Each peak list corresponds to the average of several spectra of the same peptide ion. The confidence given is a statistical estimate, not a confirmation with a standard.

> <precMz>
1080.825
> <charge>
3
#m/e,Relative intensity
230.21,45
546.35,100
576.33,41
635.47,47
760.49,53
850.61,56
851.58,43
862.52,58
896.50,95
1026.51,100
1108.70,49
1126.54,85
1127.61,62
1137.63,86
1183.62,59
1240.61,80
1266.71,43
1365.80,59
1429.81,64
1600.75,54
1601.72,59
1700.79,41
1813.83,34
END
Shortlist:
#1 HWESLNEETGGMNDVLYQLYTITHDM(+15.99)K, 0.90
Elemental formula: C141H210N36O48S2
Calculated mass: 3239.4540 Da
Order not fixed by the main ion series: H1-E7, M12-D14, L16-Q18, L19-T21, I22-T23, H24-K27
Assigned peaks: 546.35: y4+, 896.50: b7+, 1137.63: y9+, 1126.54: b9+, 1240.61: b11+, 1127.61: b9+ M+1, 1183.62: b10+, 1601.72: b14+ M+1, 850.61: b15++, 1600.75: b14+, 760.49: y6+, 1108.70: y19++, 635.47: b5-H2O+

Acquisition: Species: Zea mays. Acquired with HCD fragmentation. The fragment scans are low resolution (about ±0.5 m/z).